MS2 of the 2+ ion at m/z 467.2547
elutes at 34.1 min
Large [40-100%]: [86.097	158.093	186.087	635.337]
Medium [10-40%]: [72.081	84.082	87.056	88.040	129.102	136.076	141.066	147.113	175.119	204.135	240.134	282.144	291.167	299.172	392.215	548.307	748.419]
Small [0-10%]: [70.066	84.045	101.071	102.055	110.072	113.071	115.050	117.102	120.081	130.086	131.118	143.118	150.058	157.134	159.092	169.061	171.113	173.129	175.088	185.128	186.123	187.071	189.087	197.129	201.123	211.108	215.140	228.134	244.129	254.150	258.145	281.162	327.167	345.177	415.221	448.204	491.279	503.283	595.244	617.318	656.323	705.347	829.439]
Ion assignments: 147.113 y_1, 204.135 y_2, 291.167 y_3, 392.215 y_4, 491.279 y_5, 548.307 y_6, 635.337 y_7, 748.419 y_8, 186.087 b_2, 299.172 b_3, 129.102 y_1-H2O, 130.086 y_1-NH3, 186.123 y_2-H2O, 169.061 b_2-NH3, 281.162 b_3-H2O, 282.144 b_3-NH3, 87.056 a_1, 158.093 a_2, 157.134 internal AL-CO, 173.129 internal LS-CO, 185.128 internal AL, 189.087 internal TS, 201.123 internal LS, 240.134 internal LSG-H2O, 244.129 internal SGV, 258.145 internal LSG, 345.177 internal SGVT, 72.081 immonium V, 84.082 immonium K-NH3, 86.097 immonium L/I
Hits:
#1 NALSGVTSGK | high, 99%
PTMs: none; Molecular formula: C38H68N12O15; Precursor mass error: +2.3 ppm; Intensity explained: 72%; Backbone bonds with an ion: 8 of 9; Precursor neutral mass: 932.495 Da

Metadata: Species listed for the study: Caenorhabditis elegans and Homo sapiens. The protease here was trypsin. Recorded with HCD fragmentation (instrument: Q Exactive HF).